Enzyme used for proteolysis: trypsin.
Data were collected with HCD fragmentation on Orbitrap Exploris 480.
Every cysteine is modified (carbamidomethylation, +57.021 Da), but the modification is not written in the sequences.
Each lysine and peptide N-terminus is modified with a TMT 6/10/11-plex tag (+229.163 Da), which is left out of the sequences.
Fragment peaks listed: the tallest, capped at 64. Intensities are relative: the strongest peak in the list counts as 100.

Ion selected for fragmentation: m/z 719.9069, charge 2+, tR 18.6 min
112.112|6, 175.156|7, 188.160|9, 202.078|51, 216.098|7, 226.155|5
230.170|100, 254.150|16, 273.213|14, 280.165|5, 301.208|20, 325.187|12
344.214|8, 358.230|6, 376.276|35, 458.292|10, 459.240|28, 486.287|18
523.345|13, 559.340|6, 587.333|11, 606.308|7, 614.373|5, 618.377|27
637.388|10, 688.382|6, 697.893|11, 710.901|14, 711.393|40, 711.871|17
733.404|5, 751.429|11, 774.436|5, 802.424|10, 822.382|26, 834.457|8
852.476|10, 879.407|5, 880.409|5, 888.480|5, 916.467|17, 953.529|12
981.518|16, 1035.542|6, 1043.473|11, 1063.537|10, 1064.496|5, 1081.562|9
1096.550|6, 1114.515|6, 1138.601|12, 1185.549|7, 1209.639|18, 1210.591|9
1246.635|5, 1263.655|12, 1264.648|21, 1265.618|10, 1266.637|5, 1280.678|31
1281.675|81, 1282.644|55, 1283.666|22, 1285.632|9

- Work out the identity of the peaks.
  230.170 → cleaved tag
711.393 → precursor-NH3++
376.276 → y1+
301.208 → b1+
486.287 → b3+
916.467 → b7+
273.213 → a1+
710.901 → precursor-H2O++
523.345 → y2+
1138.601 → y8+
953.529 → y6+
751.429 → y4+
587.333 → b4+
1063.537 → b8+
637.388 → y3+
852.476 → y5+
802.424 → b6+
458.292 → a3+
834.457 → y5-H2O+
358.230 → b2+
1035.542 → a8+
688.382 → b5+
559.340 → a4+
774.436 → a6+

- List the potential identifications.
  - AGQTTNNFK (confidence 0.99)

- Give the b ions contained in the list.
  b1, b2, b3, b4, b5, b6, b7 and b8.

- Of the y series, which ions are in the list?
  y1, y2, y3, y4, y5, y6 and y8.

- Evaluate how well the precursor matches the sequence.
  The error is +0.7 ppm relative to the theoretical m/z of 719.9064.